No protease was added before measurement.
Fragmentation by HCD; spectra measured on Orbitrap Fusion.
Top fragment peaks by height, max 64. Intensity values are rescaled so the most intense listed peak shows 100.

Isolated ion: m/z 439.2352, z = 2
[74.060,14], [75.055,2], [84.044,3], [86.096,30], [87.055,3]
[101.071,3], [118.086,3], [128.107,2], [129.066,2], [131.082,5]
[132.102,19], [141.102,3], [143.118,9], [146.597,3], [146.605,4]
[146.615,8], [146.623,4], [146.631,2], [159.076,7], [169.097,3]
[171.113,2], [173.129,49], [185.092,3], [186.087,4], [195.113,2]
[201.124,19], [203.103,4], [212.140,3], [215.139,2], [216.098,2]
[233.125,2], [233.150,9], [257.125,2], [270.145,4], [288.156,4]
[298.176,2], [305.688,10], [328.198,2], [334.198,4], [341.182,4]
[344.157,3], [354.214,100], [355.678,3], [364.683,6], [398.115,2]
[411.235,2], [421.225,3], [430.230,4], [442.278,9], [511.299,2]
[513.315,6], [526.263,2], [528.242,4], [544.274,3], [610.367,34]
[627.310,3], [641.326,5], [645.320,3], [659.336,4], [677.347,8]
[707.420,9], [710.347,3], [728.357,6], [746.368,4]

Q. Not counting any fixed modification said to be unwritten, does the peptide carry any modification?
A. No, none to report.

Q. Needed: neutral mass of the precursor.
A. The m/z less the proton mass (1.00728), all multiplied by 2, is 876.456 Da.

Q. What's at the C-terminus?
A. L/I, leucine or isoleucine.

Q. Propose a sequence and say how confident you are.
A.
* SLSAGQTTL | almost certain, 99%

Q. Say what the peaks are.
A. Imm-T 74.060, Imm-Q-NH3 84.044, Imm-L/I 86.096, Imm-Q 101.071, y1 132.102, a2 173.129, b2 201.124, y2-H2O 215.139, int SAG 216.098, y2 233.150, int AGQ 257.125, b3-H2O 270.145, b3 288.156, y3 334.198, b4-H2O 341.182, int SAGQ 344.157, precursor-H2O++ 430.230, b6-H2O 526.263, b6 544.274, b7-H2O 627.310, b7 645.320, y7-H2O 659.336, y7 677.347, b8-H2O 728.357, b8 746.368

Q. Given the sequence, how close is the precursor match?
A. Calculated m/z 439.2349 implies an error of +0.7 ppm.

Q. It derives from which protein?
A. Mini-chromosome maintenance complex-binding protein (MCMBP, Q9BTE3), residues 604 to 612.